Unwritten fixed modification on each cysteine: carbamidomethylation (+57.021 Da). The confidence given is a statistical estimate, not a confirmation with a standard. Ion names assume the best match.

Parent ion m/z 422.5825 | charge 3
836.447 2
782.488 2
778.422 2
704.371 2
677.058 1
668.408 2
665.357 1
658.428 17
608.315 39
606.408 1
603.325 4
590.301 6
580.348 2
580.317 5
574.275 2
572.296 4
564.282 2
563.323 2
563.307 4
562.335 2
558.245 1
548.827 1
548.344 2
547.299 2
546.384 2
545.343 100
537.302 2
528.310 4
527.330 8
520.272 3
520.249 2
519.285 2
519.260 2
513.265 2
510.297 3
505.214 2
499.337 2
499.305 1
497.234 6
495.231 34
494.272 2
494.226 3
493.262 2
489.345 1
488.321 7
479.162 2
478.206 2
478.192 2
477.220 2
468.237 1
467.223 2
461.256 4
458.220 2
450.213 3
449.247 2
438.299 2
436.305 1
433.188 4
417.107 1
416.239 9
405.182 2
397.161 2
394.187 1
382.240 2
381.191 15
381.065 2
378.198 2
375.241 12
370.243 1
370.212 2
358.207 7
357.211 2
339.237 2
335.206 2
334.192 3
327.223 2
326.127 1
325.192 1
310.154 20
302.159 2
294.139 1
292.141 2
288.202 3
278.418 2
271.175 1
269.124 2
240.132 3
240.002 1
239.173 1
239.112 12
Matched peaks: y2+ +IR = 288.202; y3+ +S = 375.241; y4+ +I = 488.321; y5+ +G = 545.343; y6+ +L = 658.428; b2+ +TH = 239.112; b3+ +A = 310.154; b4+ +A = 381.191; b5+ +N = 495.231; b6+ +I = 608.315; b8+ +LG = 778.422; y2-NH3+ = 271.175; y3-NH3+ = 358.207; y5-H2O+ = 527.330; y5-NH3+ = 528.310; b3-H2O+ = 292.141; b5-H2O+ = 477.220; b5-NH3+ = 478.206; b6-H2O+ = 590.301; b7-NH3+ = 704.371; b11-H2O++ = 537.302; internal-AANI = 370.212; internal-HAAN = 394.187
Plausible peptides:
1. THAANILGISIR, 99%
Precursor mass error: +0.4 ppm; Cleavages seen: 9 of 11; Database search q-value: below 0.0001; Protein match: Transcriptional regulatory protein FlbD (flbD, P17899); Observed mass: 1264.726 Da

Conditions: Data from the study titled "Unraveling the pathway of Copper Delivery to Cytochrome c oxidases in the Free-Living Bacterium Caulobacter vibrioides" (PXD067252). Organism: Caulobacter vibrioides NA1000. Sample details: strain: NA1000; material: whole cells. enzyme=trypsin. Source instrument: timsTOF Pro.